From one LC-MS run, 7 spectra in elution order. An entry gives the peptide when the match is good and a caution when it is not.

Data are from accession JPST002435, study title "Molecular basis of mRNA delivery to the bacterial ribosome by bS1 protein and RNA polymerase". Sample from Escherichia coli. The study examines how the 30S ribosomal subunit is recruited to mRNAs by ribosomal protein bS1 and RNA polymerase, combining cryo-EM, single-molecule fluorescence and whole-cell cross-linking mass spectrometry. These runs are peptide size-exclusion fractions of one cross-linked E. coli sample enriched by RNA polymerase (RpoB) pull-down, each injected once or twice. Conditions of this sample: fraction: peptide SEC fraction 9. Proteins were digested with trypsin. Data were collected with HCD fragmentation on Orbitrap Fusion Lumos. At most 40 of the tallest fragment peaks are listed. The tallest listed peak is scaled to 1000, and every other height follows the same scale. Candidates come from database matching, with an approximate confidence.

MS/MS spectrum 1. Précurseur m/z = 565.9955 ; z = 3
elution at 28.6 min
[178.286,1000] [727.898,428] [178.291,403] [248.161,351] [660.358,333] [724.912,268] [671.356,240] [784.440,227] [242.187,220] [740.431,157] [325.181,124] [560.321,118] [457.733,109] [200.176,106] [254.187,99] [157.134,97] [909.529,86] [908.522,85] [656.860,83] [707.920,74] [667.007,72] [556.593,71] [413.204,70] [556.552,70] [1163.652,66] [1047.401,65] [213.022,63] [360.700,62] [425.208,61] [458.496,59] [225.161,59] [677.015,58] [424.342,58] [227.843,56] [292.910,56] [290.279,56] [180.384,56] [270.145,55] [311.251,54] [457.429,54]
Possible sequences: none found
Observed mass: 1694.965 Da

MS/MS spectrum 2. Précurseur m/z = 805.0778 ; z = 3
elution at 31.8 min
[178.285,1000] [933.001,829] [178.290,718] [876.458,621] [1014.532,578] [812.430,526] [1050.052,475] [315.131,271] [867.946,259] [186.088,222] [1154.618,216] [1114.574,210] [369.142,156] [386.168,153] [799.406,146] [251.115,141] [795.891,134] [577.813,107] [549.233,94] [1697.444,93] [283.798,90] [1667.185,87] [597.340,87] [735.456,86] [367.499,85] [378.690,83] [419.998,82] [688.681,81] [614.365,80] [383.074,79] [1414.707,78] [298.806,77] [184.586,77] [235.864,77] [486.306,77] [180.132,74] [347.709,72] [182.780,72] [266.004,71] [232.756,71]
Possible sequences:
1. ANEAYLQGQLGNPKGE[Methyl]DQPNKK (prob. 25%)
2. ANEAYLQGQLGNPKGED[Methyl]QPNKK (prob. 10%)
Positional isomers that this scan does not fully resolve.
Observed mass: 2412.212 Da
Fragment assignments (first sequence):
186.088 b2
315.131 b3
369.142 b4-NH3
386.168 b4
486.306 y4
549.233 b5
577.813 y10²⁺
597.340 y5-NH3
614.365 y5
799.406 parent-NH3³⁺
812.430 y15²⁺
867.946 y16-NH3²⁺
876.458 y16²⁺
933.001 y17²⁺
1014.532 y18²⁺
1050.052 y19²⁺
1114.574 y20²⁺
1154.618 y10

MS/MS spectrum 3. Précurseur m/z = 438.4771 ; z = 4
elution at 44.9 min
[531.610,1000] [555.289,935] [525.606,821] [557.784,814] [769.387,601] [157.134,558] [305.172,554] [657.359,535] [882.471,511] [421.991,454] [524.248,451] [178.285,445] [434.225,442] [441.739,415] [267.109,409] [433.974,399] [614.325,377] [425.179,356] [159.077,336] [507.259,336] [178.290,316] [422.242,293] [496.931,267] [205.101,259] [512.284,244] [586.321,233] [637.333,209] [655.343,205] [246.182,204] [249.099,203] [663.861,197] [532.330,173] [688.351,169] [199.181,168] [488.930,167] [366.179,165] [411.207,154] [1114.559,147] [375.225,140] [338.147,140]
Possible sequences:
1. SAEHVLTMLNE[Methyl]HEVK (prob. 90%)
Monoisotopic mass: 1749.8720 Da
Matched intensity: 62%
Taxon: Escherichia coli
Observed mass: 1749.879 Da
Fragment assignments:
159.077 b2
246.182 y2
249.099 internal EH-H2O
267.109 internal EH
338.147 internal AEH
366.179 internal EHV
375.225 y3
425.179 b4
433.974 parent-H2O⁴⁺
434.225 parent-H2O⁴⁺ isotope
441.739 y7²⁺
507.259 y8²⁺
512.284 y4
524.248 b5
531.610 y13³⁺
555.289 y14³⁺
557.784 y9²⁺
614.325 y10²⁺
637.333 b6
655.343 y5
663.861 y11²⁺
769.387 y6
882.471 y7
1114.559 y9

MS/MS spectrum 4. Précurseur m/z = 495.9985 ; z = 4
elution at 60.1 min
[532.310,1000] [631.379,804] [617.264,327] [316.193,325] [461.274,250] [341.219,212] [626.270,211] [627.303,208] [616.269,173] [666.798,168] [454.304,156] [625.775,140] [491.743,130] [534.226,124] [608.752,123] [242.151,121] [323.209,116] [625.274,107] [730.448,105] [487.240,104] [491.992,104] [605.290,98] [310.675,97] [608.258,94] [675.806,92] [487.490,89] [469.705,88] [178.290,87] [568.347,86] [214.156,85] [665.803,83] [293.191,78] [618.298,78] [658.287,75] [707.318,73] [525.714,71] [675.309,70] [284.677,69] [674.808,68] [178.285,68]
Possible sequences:
1. QIVLNC[Carbamidomethyl]GEEPSVVANTVK with an aluminium ion in place of three protons (+23.958 Da) (unlocalised) (prob. 90%)
Taxon: Escherichia coli
Observed mass: 1979.965 Da
Fragment assignments:
214.156 a2
242.151 b2
316.193 y6²⁺
323.209 b3-H2O
341.219 b3
454.304 b4
461.274 y4
491.743 parent-NH3⁴⁺
491.992 parent-NH3⁴⁺ isotope
532.310 y5
568.347 b5
618.298 y12-H2O²⁺
627.303 y12²⁺
631.379 y6
707.318 y13²⁺
730.448 y7

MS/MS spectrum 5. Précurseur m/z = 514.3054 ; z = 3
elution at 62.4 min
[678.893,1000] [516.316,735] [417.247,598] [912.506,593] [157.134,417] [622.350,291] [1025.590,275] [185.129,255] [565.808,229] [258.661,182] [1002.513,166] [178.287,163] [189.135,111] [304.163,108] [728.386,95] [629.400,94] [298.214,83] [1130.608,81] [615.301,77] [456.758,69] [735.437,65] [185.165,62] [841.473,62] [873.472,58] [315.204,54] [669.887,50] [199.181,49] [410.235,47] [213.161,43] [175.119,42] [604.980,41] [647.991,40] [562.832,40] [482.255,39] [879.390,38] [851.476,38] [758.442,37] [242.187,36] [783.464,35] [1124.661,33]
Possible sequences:
1. ALLLKEDEIVID[Methyl]R (prob. 80%)
2. ALLLKEDEIVIDR[Methyl] (prob. 10%)
Positional isomers that this scan does not fully resolve.
Taxon: Escherichia coli
Observed mass: 1539.894 Da
Fragment assignments (first sequence):
157.134 a2
175.119 y1
185.129 b2
185.165 internal IV-CO
213.161 internal IV
242.187 internal LK
258.661 y4²⁺
298.214 b3
304.163 y2
315.204 y5²⁺
417.247 y3
456.758 b8²⁺
516.316 y4
562.832 b10²⁺
565.808 y9²⁺
622.350 y10²⁺
629.400 y5
669.887 y11-H2O²⁺
678.893 y11²⁺
735.437 y12²⁺
758.442 y6
783.464 b7
873.472 y7
912.506 b8
1002.513 y8
1025.590 b9
1124.661 b10
1130.608 y9

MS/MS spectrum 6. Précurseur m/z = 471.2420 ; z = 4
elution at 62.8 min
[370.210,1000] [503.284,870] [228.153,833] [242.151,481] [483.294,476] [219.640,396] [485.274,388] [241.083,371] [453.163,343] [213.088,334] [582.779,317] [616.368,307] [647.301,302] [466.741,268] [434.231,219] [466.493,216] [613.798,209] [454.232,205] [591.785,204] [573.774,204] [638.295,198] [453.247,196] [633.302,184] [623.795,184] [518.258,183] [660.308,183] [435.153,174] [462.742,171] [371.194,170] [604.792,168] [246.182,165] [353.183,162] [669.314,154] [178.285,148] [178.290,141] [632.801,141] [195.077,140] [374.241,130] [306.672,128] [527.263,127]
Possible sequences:
1. LQQIEEETGLTIEQVK + an aluminium ion in place of three protons (+23.958 Da) (site open) (prob. 40%)
Observed mass: 1880.939 Da
Fragment assignments:
242.151 b2
246.182 y2
353.183 b3-NH3
370.210 b3
371.194 internal QIE
374.241 y3
466.741 parent-H2O⁴⁺
483.294 b4
485.274 y4-H2O
503.284 y4
616.368 y5

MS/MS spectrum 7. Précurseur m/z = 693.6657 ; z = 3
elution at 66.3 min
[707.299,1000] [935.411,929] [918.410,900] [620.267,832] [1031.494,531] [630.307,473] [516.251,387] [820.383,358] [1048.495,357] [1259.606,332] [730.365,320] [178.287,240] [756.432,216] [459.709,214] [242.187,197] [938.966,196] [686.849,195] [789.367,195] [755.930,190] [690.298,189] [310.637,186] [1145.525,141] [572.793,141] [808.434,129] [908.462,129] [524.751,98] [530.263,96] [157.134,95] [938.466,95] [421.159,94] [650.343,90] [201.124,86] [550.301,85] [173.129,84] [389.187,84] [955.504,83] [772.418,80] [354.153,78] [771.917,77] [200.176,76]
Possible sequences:
1. NHLN[Ammonia-loss]GNGVEIIDISPMGC[Carbamidomethyl]R (prob. 10%)
2. N[Ammonia-loss]HLNGNGVEIIDISPMGC[Carbamidomethyl]R (prob. 10%)
3. NHLNGN[Ammonia-loss]GVEIIDISPMGC[Carbamidomethyl]R (prob. 10%)
Positional isomers that this scan does not fully resolve.
Observed mass: 2077.975 Da
Fragment assignments (first sequence):
173.129 internal IS-CO
201.124 internal IS
310.637 y5²⁺
354.153 y6²⁺
459.709 b9²⁺
516.251 b10²⁺
524.751 y9²⁺
572.793 b11²⁺
620.267 y5
630.307 b12²⁺
686.849 b13²⁺
690.298 b7
707.299 y6
730.365 b14²⁺
789.367 b8
820.383 y7
918.410 b9
935.411 y8
1031.494 b10
1048.495 y9
1259.606 b12